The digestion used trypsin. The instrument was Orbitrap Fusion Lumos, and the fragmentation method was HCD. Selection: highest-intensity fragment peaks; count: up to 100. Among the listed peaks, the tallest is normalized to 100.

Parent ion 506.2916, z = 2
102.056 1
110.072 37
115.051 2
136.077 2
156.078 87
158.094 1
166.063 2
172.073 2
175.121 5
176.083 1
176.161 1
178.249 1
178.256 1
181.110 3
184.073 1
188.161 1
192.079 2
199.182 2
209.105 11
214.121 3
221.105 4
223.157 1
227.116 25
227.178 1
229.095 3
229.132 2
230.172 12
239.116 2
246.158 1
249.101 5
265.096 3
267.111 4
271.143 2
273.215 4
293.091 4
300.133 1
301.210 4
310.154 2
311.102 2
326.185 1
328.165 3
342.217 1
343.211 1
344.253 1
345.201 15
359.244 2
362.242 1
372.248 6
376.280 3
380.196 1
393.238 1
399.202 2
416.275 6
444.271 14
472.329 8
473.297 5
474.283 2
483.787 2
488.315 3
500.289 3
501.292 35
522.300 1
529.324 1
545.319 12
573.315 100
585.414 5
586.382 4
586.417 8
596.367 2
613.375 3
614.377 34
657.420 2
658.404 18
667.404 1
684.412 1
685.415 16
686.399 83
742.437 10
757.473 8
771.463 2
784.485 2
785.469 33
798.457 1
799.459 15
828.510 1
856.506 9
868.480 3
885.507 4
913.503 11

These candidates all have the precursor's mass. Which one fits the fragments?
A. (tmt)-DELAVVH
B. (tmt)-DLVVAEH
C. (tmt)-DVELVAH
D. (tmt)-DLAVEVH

C, that is, (tmt)-DVELVAH. The number of matched b and y ions is 3 for A, 3 for B, 9 for C and 4 for D.

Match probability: 0.95
What each peak is:
- E immonium, 102.056
- H immonium, 110.072
- y1, 156.078
- y2-18, 209.105
- y2, 227.116
- cleaved tag, 230.172
- y3, 326.185
- b1, 345.201
- a2, 416.275
- b2, 444.271
- a3, 545.319
- b3, 573.315
- a4, 658.404
- b4, 686.399
- a5, 757.473
- b5, 785.469
- a6, 828.510
- b6, 856.506